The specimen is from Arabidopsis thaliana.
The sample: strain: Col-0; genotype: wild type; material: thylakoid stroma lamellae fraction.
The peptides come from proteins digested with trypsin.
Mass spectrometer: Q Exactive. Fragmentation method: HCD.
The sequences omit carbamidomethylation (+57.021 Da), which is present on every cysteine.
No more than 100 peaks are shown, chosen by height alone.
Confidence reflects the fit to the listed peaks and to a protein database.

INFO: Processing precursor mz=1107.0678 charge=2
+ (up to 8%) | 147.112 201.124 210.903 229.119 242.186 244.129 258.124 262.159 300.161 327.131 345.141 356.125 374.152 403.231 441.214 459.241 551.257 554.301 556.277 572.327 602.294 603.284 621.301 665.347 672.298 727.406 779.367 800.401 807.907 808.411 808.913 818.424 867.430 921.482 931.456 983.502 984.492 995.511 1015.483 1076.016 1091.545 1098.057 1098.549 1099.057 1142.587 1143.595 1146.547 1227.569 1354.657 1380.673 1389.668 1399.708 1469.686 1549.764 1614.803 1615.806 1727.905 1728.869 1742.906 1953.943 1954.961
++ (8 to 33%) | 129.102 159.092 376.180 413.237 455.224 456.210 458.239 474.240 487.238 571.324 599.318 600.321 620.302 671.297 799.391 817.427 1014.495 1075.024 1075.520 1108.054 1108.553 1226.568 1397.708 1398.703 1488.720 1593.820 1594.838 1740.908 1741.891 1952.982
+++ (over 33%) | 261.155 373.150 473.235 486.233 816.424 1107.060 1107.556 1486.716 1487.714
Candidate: WADIIKPGSVNTDPVFPN(+0.98)NK, probability 98%
Theoretical neutral mass: 2212.1164 Da
Precursor error: +2.1 ppm
Matched intensity: 84%
Bonds covered: 14 of 19
Measured neutral mass: 2212.121 Da
Residues whose order the peaks leave open: W1-A2, G8-V10, N11-T12, P14-V15
Marked peaks: {"147.11": "y1", "261.16": "y2", "376.18": "y3", "473.24": "y4", "620.30": "y5", "816.42": "y7", "931.46": "y8", "1146.55": "y10", "1389.67": "y13", "1486.72": "y14", "1614.80": "y15", "807.91": "y15^2", "1727.91": "y16", "258.12": "b2", "373.15": "b3", "486.23": "b4", "599.32": "b5", "727.41": "b6", "1397.71": "b13", "1593.82": "b15", "1740.91": "b16", "1952.98": "b18", "129.10": "y1-H2O", "244.13": "y2-NH3", "455.22": "y4-H2O", "456.21": "y4-NH3", "603.28": "y5-NH3", "799.39": "y7-NH3", "1014.50": "y9-H2O", "1015.48": "y9-NH3", "1469.69": "y14-NH3", "1380.67": "b13-NH3", "458.24": "a4", "571.32": "a5", "1098.06": "p-H2O^2", "1098.55": "p-NH3^2", "1107.06": "p^2", "201.12": "int DI-CO", "229.12": "int DI", "242.19": "int IK", "327.13": "int PN(+0.98)N", "413.24": "int ADII", "556.28": "int PVFPN(+0.98)", "159.09": "Imm-W", "262.16": "y2 13C", "374.15": "b3 13C", "459.24": "a4 13C", "474.24": "y4 13C", "487.24": "b4 13C", "572.33": "a5 13C", "600.32": "b5 13C", "621.30": "y5 13C", "800.40": "y7-NH3 13C", "808.41": "y15^2 13C", "808.91": "y15^2 13C2", "817.43": "y7 13C", "818.42": "y7 13C2", "1099.06": "p-NH3^2 13C", "1107.56": "p^2 13C", "1108.05": "p^2 13C2", "1108.55": "p^2 13C3", "1398.70": "b13 13C", "1399.71": "b13 13C2", "1487.71": "y14 13C", "1488.72": "y14 13C2", "1615.81": "y15 13C"}